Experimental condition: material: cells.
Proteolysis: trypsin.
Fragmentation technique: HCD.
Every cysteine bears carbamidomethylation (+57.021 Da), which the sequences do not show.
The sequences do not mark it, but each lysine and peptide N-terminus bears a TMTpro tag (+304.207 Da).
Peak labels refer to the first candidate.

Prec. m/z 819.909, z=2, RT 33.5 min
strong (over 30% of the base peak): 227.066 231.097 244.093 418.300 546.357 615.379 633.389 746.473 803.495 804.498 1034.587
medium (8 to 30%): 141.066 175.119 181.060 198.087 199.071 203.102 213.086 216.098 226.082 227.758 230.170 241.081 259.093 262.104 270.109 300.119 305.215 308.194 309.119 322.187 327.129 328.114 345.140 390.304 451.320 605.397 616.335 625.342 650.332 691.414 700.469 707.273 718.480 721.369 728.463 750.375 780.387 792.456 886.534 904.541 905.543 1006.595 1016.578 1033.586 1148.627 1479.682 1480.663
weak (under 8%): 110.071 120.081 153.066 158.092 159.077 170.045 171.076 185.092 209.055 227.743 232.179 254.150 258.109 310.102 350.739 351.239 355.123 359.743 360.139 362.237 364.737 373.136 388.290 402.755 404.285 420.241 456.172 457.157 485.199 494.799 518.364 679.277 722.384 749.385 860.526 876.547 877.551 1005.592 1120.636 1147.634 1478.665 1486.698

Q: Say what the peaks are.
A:
y2 262.104
b1 418.300
b2 546.357
b3 633.389
b4 746.473
b5 803.495
b6 904.541
b7 1033.586
b8 1147.634
y2-H2O 244.093
y3-H2O 373.136
b3-H2O 615.379
b4-H2O 728.463
b6-H2O 886.534
a1 390.304
a2 518.364
a3 605.397
a4 718.480
a6 876.547
a7 1005.592
internal-TEN-H2O 327.129
internal-TEN 345.140
internal-TEE 360.139
whole tag 305.215
a7 M+1 1006.595

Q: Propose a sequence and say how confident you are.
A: LQSIGTENTEEN
Conf.: almost certain

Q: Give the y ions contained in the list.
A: y2.

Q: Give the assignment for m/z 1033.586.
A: m/z 1033.586 is due to b7, that is, the first 7 residues (LQSIGTE), charge 1+.

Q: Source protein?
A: Fructose-bisphosphate aldolase A (ALDOA, P04075), residues 44 to 55.